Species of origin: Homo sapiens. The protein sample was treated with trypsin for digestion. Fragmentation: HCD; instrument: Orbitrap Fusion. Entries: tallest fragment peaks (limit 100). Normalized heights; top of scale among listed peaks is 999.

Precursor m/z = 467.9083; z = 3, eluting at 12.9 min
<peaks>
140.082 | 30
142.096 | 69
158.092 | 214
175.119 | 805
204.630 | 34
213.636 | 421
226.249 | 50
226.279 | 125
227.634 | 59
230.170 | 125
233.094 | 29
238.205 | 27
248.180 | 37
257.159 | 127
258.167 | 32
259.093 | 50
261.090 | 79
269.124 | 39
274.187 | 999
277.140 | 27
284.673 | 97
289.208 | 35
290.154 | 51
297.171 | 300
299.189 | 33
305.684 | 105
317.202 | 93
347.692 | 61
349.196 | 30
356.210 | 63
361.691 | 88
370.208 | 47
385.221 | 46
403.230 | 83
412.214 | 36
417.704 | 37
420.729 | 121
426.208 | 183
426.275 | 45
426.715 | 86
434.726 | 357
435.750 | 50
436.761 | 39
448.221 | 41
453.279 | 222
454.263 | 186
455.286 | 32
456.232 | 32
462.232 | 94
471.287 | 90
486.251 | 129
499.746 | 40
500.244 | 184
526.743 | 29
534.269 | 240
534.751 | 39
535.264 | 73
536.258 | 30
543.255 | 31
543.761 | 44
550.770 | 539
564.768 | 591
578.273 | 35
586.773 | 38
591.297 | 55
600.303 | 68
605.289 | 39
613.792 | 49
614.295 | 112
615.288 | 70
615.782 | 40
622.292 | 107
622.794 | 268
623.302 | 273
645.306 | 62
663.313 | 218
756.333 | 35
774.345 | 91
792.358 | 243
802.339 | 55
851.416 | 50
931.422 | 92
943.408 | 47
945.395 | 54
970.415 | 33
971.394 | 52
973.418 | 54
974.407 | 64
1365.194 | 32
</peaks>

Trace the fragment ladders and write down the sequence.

Precursor record: m/z 467.9083 | charge 3+ | neutral mass 1400.703 Da.

For the y series, read from the C-terminus and start from water plus a proton (19.018):
y1 175.119: +156.101 = R
y2 274.187: +99.068 = V
y3 403.230: +129.043 = E
y4 534.269: +131.039 = M
y5 663.313: +129.044 = E
y6 792.358: +129.045 = E
From the final y ion to the whole peptide (MH+): 609.35 = an open gap

The b series is read from the N-terminus and starts from a proton (1.007):
b1 317.202: +316.195 = S with the terminal +229.16
b2 454.263: +137.061 = H

From b 454.263, y 792.358 and the neutral mass: 156.10 = R

The sequence assigned to this spectrum is (+229.16)-SHREEMEVR, and its computed mass is 1400.703 Da.

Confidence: confident, 99%
Peak assignments: 158.09 = y1-NH3; 175.12 = y1; 227.63 = b2²⁺; 230.17 = tag ion; 233.09 = int(EM-CO); 257.16 = y2-NH3; 259.09 = int(EE); 261.09 = int(EM); 274.19 = y2; 289.21 = a1; 297.17 = b3-NH3²⁺; 305.68 = b3²⁺; 317.20 = b1; 361.69 = b4-NH3²⁺; 370.21 = b4²⁺; 385.22 = y3-H2O; 403.23 = y3; 426.21 = b5-NH3²⁺; 434.73 = b5²⁺; 454.26 = b2; 462.23 = parent-NH3³⁺; 500.24 = b6²⁺; 534.27 = y4; 534.75 = y8-NH3²⁺; 543.26 = y8²⁺; 564.77 = b7²⁺; 605.29 = b8-H2O²⁺; 614.30 = b8²⁺; 645.31 = y5-H2O; 663.31 = y5; 774.35 = y6-H2O; 792.36 = y6; 851.42 = b5-NH3; 931.42 = y7-NH3